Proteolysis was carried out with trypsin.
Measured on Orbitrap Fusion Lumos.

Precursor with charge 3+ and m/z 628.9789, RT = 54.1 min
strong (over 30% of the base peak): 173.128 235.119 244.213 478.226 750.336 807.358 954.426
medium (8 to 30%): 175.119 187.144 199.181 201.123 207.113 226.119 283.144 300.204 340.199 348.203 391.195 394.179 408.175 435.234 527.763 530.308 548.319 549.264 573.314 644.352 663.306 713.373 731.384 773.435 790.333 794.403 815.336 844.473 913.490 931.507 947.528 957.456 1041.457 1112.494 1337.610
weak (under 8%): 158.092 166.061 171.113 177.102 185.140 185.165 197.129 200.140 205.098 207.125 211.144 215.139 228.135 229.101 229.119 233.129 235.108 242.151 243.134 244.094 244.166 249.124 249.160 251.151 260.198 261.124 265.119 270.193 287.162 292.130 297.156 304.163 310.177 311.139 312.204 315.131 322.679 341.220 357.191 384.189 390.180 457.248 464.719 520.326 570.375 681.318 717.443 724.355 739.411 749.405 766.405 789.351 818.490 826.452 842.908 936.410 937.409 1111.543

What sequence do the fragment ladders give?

The precursor's neutral mass is 1883.915 Da, given m/z 628.9789 and charge 3+.

y series (read from the C-terminus; start 19.018, water plus a proton):
y1 175.119: +156.101 = R
y2 304.163: +129.044 = E
y3 391.195: +87.032 = S
y4 478.226: +87.031 = S
y5 549.264: +71.038 = A
y6 663.306: +114.042 = N
y7 750.336: +87.030 = S
y8 807.358: +57.022 = G
y9 954.426: +147.068 = F
y10 1041.457: +87.031 = S
y11 1112.494: +71.037 = A
y13 1337.610: +225.116 = maybe P + Q; order not shown
Spacing between the final y ion and MH+: 547.31 = a gap, left open

b fragments, read from the N-terminus, starting with one proton (1.007):
b2 201.123: +200.116 = maybe L/I + S, or T + V; order not shown
b4 435.234: +234.111 = maybe A + Y, or F + S, or H + P; order not shown
b5 548.319: +113.085 = L/I
b7 773.435: +225.116 = maybe P + Q; order not shown
b8 844.473: +71.038 = A
b9 931.507: +87.034 = S

What the steps support is <200.116><234.111>L<225.116>ASFGSNASSER; they leave the rest open. L stands for leucine or isoleucine, which have the same mass.

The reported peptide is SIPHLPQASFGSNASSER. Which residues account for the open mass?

SI weighs 200.116, for the gap of 200.116.
PH weighs 234.112, for the gap of 234.111.
PQ weighs 225.111, for the gap of 225.116.
Calculated mass 1883.913 Da; observed 1883.915 Da.

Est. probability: 99%
Peak annotations:
| m/z | ion |
|---|---|
| 175.12 | y1 |
| 304.16 | y2 |
| 391.20 | y3 |
| 478.23 | y4 |
| 549.26 | y5 |
| 663.31 | y6 |
| 750.34 | y7 |
| 807.36 | y8 |
| 954.43 | y9 |
| 1041.46 | y10 |
| 1112.49 | y11 |
| 1337.61 | y13 |
| 842.91 | y16²⁺ |
| 201.12 | b2 |
| 435.23 | b4 |
| 548.32 | b5 |
| 773.44 | b7 |
| 844.47 | b8 |
| 931.51 | b9 |
| 158.09 | y1-NH3 |
| 789.35 | y8-H2O |
| 790.33 | y8-NH3 |
| 936.41 | y9-H2O |
| 937.41 | y9-NH3 |
| 530.31 | b5-H2O |
| 826.45 | b8-H2O |
| 913.49 | b9-H2O |
| 457.25 | b9-H2O²⁺ |
| 173.13 | a2 |
| 520.33 | a5 |
| 177.10 | internal FG-CO |
| 205.10 | internal FG |
| 207.11 | internal SF-CO |
| 207.13 | internal PH-CO |
| 211.14 | internal IP |
| 226.12 | internal PQ |
| 235.11 | internal SF |
| 235.12 | internal PH |
| 251.15 | internal HL |
| 292.13 | internal SFG |
| 297.16 | internal PQA |
| 348.20 | internal IPH |
| 384.19 | internal PQAS |
| 573.31 | internal PHLPQ |
| 644.35 | internal PHLPQA |
Probably co-isolated: YFETFGPIRK (2+), giving b2 311.14, y5 570.38, y6 717.44, y7 818.49, y8 947.53